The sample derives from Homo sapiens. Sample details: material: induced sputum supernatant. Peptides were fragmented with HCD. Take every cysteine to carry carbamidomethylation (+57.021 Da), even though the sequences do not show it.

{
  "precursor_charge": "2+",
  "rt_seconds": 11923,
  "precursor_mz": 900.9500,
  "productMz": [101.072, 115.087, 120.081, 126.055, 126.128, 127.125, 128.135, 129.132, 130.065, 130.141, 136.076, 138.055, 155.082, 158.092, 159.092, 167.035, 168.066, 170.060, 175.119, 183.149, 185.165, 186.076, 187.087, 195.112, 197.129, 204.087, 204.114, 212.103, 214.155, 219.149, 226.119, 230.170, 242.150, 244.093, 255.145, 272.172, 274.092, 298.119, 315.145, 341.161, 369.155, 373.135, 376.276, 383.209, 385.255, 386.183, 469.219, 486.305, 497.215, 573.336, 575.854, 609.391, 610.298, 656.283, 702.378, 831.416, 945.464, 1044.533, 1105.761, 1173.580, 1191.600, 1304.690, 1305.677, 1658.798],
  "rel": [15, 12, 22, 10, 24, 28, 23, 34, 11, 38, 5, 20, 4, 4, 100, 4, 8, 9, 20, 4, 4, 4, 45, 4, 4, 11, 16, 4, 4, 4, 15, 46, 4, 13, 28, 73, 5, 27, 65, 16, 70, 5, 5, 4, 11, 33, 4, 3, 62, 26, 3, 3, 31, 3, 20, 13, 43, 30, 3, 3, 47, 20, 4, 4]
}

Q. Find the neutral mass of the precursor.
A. Neutral mass: 1799.885 Da; formula: (m/z − 1.00728) × 2.

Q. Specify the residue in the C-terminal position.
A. Arginine, symbol R.

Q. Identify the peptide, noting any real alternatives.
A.
1. [-17.0265]-QAWQLFVNEESTIPR | near certain, 98%

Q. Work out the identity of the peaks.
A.
y1	175.12
y2	272.17
y3	385.26
y4	486.31
y5	573.34
y6	702.38
y7	831.42
y8	945.46
y9	1044.53
y10	1191.60
y11	1304.69
b3	369.16
b4	497.22
b5	610.30
y1-NH3	158.09
y2-NH3	255.15
y10-H2O	1173.58
a2	155.08
a3	341.16
a4	469.22
internal QL-CO	214.16
internal QL	242.15
internal NE	244.09
internal WQ	315.15
internal NEE	373.14
internal AWQ	386.18
imm. Q	101.07
imm. F	120.08
imm. W	159.09